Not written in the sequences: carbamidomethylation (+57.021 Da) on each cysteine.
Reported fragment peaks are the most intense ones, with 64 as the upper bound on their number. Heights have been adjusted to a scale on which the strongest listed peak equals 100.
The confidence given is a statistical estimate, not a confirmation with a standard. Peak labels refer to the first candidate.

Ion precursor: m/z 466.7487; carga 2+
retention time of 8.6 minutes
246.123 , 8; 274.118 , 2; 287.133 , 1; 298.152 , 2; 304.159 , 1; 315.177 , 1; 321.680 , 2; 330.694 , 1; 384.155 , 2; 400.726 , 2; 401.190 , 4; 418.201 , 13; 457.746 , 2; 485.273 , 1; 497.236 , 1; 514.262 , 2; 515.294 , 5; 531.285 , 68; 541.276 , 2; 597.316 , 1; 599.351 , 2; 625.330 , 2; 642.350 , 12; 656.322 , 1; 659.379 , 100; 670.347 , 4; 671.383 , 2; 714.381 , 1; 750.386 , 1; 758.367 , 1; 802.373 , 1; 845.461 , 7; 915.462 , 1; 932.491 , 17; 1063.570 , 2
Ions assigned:
y2 +ER	304.159
y3 +N	418.201
y4 +L	531.285
y5 +K	659.379
y6 +W	845.461
b2 +SW	274.118
b4 +KL	515.294
y2-NH3	287.133
y4-NH3	514.262
y5-NH3	642.350
y5-NH3²⁺	321.680
a2	246.123
p-H2O²⁺	457.746
p	932.491
internal WK	315.177
Putative peptide: SWKLNER - almost certain, 99%
Molecular formula: C41H65N13O12; Calculated monoisotopic mass: 931.4876 Da; Precursor mass error: -5.1 ppm; Bonds covered: 5 of 6; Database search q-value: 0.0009; Residues the ladder does not order: E6-R7

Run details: Protein cleavage by trypsin. Note that the instrument was timsTOF Pro.